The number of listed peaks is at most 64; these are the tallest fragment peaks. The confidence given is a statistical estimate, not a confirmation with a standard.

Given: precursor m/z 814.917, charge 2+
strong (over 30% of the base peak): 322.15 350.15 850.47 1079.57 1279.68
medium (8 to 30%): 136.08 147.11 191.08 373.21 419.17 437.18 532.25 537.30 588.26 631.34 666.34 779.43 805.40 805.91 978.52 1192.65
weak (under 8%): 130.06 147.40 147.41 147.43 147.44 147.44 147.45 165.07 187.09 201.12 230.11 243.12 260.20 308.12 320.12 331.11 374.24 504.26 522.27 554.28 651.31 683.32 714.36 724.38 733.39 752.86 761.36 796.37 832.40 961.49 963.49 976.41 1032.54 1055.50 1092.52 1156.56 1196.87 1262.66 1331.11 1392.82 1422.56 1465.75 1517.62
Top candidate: YWSITQAIEYNLK
Match confidence: confident
Mods: none | Molecular formula: C77H113N17O22 | Monoisotopic mass: 1627.8246 Da | Bond coverage: 12 of 12 | Measured neutral mass: 1627.819 Da
Matched peaks:
immonium Y: 136.08
y1: 147.11
int. SI: 201.12
int. TQ: 230.11
y2: 260.20
a2: 322.15
b2: 350.15
y3: 374.24
b3-H2O: 419.17
b3: 437.18
b4-H2O: 532.25
y4: 537.30
y11-H2O(2+): 631.34
b5: 651.31
y5: 666.34
y12-H2O(2+): 724.38
y12(2+): 733.39
b6-H2O: 761.36
y6: 779.43
prec-H2O(2+): 805.91
b7-H2O: 832.40
y7: 850.47
y8-NH3: 961.49
b8: 963.49
y8: 978.52
y9: 1079.57
b9: 1092.52
y10: 1192.65
y11-NH3: 1262.66
y11: 1279.68
y12: 1465.75

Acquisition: Sample details: run type: standard. Fragmentation | HCD. Sample: chemically synthesised peptides.